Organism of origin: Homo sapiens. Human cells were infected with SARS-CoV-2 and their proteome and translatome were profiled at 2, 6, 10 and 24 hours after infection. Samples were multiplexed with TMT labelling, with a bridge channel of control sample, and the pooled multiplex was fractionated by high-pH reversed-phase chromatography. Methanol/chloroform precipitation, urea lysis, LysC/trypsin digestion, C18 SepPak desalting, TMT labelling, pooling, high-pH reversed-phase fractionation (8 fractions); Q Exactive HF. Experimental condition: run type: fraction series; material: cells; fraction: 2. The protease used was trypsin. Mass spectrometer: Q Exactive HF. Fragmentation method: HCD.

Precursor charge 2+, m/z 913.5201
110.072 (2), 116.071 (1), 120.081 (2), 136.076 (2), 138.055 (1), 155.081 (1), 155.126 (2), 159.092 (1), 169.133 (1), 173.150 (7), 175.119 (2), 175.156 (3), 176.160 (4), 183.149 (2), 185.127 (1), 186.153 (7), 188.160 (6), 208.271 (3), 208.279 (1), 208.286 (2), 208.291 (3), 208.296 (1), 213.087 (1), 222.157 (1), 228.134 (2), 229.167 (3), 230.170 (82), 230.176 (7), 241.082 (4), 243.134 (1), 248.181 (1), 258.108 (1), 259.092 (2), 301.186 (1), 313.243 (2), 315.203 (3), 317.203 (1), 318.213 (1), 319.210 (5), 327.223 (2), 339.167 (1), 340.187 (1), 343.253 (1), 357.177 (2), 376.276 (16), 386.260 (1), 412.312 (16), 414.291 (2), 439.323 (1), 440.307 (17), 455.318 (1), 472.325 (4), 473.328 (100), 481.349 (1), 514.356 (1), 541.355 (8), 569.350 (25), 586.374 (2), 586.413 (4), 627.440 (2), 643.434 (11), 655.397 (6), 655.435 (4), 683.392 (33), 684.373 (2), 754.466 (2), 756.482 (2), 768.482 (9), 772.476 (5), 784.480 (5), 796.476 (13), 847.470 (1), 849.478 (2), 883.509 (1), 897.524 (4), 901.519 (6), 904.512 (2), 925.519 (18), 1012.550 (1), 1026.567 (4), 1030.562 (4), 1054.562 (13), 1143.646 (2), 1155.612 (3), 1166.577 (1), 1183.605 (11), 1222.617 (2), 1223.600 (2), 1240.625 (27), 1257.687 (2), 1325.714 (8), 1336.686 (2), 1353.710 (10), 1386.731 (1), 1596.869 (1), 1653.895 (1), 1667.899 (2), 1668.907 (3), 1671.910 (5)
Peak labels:
ion	m/z
y(1) +K[+229.1629]	376.276
y(2) +P	473.328
y(3) +L	586.413
y(4) +G	643.434
y(5) +E	772.476
y(6) +E	901.519
y(7) +E	1030.562
y(8) +L	1143.646
y(9) +N	1257.687
y(10) +E	1386.731
b(1) +[+229.1629]-P	327.223
b(2) +L	440.307
b(3) +E	569.350
b(4) +N	683.392
b(5) +L	796.476
b(6) +E	925.519
b(7) +E	1054.562
b(8) +E	1183.605
b(9) +G	1240.625
b(10) +L	1353.710
y(2)-H2O	455.318
y(5)-H2O	754.466
y(6)-H2O	883.509
y(7)-H2O	1012.550
b(8)-NH3	1166.577
b(9)-H2O	1222.617
b(9)-NH3	1223.600
b(10)-NH3	1336.686
a(2)	412.312
a(3)	541.355
a(4)	655.397
a(5)	768.482
a(6)	897.524
a(7)	1026.567
a(8)	1155.612
a(10)	1325.714
prec-H2O(2+)	904.512
int. NL	228.134
int. EE-H2O	241.082
int. LE	243.134
int. EE	259.092
int. LEN-H2O	339.167
int. LEN	357.177
whole tag	230.170
Best hit: [+229.1629]-PLENLEEEGLPK[+229.1629]
Assignment confidence: very high
Alternatives: none in contention
Modified residues: a TMT 6/10/11-plex tag on the N-terminus and a TMT 6/10/11-plex tag on K12
Monoisotopic mass: 1825.0239 Da
Precursor mass error: +1.0 ppm
Matched intensity: 79%
Bond coverage: 11 of 11
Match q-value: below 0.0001
Organism: Homo sapiens
Residues whose order the peaks leave open: none